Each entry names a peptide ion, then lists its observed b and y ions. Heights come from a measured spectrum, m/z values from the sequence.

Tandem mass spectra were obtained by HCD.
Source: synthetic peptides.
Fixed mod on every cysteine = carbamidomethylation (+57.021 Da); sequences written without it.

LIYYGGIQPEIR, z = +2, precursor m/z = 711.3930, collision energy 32
869.484: 1000 = y8;
1032.547: 589 = y9;
1195.611: 569 = y10;
227.175: 567 = b2;
514.298: 343 = y4;
812.462: 214 = y7;
642.357: 208 = y5;
288.203: 157 = y2;
390.239: 141 = b3;
175.119: 79 = y1;
755.441: 74 = y6;
516.777: 20 = y9++;
667.345: 17 = b6;
1308.695: 16 = y11;
417.246: 11 = y3;
553.302: 6 = b4;
598.309: 4 = y10++;
780.429: 3 = b7;
610.324: 3 = b5

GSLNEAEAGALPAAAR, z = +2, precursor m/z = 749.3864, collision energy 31
726.426: 1000 = y8;
797.463: 830 = y9;
926.505: 609 = y10;
997.543: 584 = y11;
485.283: 464 = y5;
175.119: 421 = y1;
598.367: 286 = y6;
669.404: 210 = y7;
1240.628: 187 = y13;
258.145: 182 = b3;
1126.585: 178 = y12

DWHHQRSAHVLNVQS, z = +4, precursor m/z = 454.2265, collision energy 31
578.263: 1000 = b9++;
741.361: 633 = b12++;
627.797: 503 = b10++;
494.576: 460 = b12+++;
106.050: 291 = y1;
684.339: 246 = b11++;
456.562: 108 = b11+++;
527.599: 85 = b13+++;
439.172: 85 = b3;
385.845: 79 = b9+++;
418.867: 71 = b10+++;
1018.460: 61 = b8;
509.734: 37 = b8++;
790.895: 28 = b13++;
302.114: 26 = b2;
576.231: 24 = b4;
1155.519: 10 = b9;
704.290: 7 = b5;
477.754: 7 = y9++

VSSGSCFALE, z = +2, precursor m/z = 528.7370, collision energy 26
148.060: 1000 = y1;
261.145: 572 = y2;
796.329: 532 = b8;
909.413: 211 = b9;
725.292: 173 = b7;
187.108: 89 = b2;
578.224: 73 = b6;
726.313: 52 = y6;
332.182: 47 = y3

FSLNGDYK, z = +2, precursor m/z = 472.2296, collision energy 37
310.176: 1000 = y2;
147.113: 537 = y1;
596.267: 513 = y5;
796.384: 486 = y7;
482.225: 380 = y4;
235.108: 274 = b2;
709.352: 254 = y6;
425.203: 120 = y3

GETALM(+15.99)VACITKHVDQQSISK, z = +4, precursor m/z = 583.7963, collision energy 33
187.071: 1000 = b2;
772.398: 904 = y13++;
857.451: 814 = y15++;
807.917: 810 = y14++;
234.145: 469 = y2;
658.676: 439 = y17+++;
805.405: 386 = y7;
147.113: 327 = y1;
620.982: 310 = y16+++;
692.383: 282 = y12++;
521.270: 280 = y9++;
635.841: 273 = y11++;
930.969: 258 = y16++;
690.378: 242 = y6;
288.119: 241 = b3;
1041.532: 208 = y9;
904.473: 186 = y8;
682.355: 182 = y18+++;
585.317: 166 = y10++;
716.038: 153 = y19+++;
434.261: 150 = y4;
729.358: 144 = b20+++;
764.387: 112 = b14++;
562.320: 103 = y5;
538.947: 98 = y14+++;
347.229: 96 = y3;
515.268: 89 = y13+++;
987.511: 79 = y17++;
1270.675: 58 = y11;
571.970: 50 = y15+++;
1169.627: 49 = y10;
646.323: 42 = b12++;
548.269: 40 = b15+++;
472.240: 36 = b5;
359.156: 28 = b4

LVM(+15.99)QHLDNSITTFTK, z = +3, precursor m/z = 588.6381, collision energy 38
248.160: 1000 = y2;
597.324: 695 = y5;
147.113: 535 = y1;
395.229: 529 = y3;
213.160: 371 = b2;
496.277: 333 = y4;
1026.510: 155 = y9;
638.830: 141 = y11++;
1139.594: 123 = y10;
710.408: 108 = y6;
625.313: 106 = b5;
484.237: 100 = b8++;
360.195: 96 = b3;
797.440: 80 = y7;
911.483: 79 = y8;
1276.653: 62 = y11;
299.166: 60 = y5++;
776.377: 59 = y13++;
1054.499: 56 = b9;
527.753: 39 = b9++;
853.424: 34 = b7;
427.215: 33 = b7++;
738.397: 31 = b6;
488.254: 27 = b4;
967.467: 27 = b8;
825.911: 27 = y14++;
513.759: 24 = y9++;
313.160: 24 = b5++;
685.343: 20 = b12++;
355.708: 13 = y6++;
809.401: 13 = b14++;
702.859: 10 = y12++;
1404.712: 7 = y12;
1369.678: 7 = b12

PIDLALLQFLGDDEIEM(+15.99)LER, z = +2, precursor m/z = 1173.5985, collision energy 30
326.171: 1000 = b3;
510.292: 709 = b5;
623.376: 695 = b6;
439.255: 451 = b4;
1222.526: 397 = y10;
1482.678: 214 = y12;
1335.610: 180 = y11;
211.144: 162 = b2;
175.119: 147 = y1;
736.460: 147 = b7;
1050.477: 145 = y8;
1610.737: 133 = y13;
1011.587: 108 = b9;
935.450: 96 = y7;
864.519: 76 = b8;
1723.821: 76 = y14;
693.324: 63 = y5;
564.281: 57 = y4;
1165.504: 37 = y9;
417.246: 32 = y3